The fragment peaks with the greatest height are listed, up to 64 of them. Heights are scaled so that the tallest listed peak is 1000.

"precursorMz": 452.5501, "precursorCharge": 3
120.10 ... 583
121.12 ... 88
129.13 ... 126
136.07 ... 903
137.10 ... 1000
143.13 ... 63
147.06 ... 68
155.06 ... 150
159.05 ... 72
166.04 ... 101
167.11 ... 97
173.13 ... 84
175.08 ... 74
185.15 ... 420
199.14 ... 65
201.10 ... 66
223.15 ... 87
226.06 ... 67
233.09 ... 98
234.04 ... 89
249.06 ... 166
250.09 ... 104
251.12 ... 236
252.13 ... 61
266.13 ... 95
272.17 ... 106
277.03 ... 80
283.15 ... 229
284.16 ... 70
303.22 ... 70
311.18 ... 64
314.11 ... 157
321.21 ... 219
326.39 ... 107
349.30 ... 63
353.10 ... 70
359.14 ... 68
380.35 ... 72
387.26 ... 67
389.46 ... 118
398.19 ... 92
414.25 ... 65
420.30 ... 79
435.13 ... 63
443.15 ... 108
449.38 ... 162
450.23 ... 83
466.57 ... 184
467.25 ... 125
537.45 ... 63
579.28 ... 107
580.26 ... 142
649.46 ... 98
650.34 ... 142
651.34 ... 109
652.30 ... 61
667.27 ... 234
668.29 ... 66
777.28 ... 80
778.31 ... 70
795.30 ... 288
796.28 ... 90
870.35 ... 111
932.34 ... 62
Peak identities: 185.15 [y1 +R[Label:13C(6)15N(4)]], 314.11 [y2 +E], 443.15 [y3 +E], 580.26 [y4 +H], 667.27 [y5 +S], 223.15 [y5^3], 795.30 [y6 +Q], 932.34 [y7 +H], 466.57 [y7^2], 311.18 [b2 +YF], 777.28 [y6-18], 283.15 [a2], 398.19 [y6^2 or y9^3], 120.10 [imm. F], 136.07 [imm. Y], 668.29 [y5 13C], 796.28 [y6 13C]
Hits:
1) YFLHQSHEER[Label:13C(6)15N(4)] [secure, 99%]
PTMs: a heavy SILAC label on R10
Elemental formula: C54[13C]6H84N14[15N]4O18
Error: -0.7 ppm
Explained intensity: 41%
Bonds covered: 8 of 9
Source protein: Ferritin heavy chain (FTH1, P02794)
Location: 55-64
Taxon: Homo sapiens
Neutral mass: 1354.628 Da

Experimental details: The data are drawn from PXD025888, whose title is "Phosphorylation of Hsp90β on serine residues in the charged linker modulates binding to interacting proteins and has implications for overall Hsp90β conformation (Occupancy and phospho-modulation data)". Source species: Homo sapiens. Data acquired on Orbitrap Fusion. Fragment tolerance: 0.5 m/z.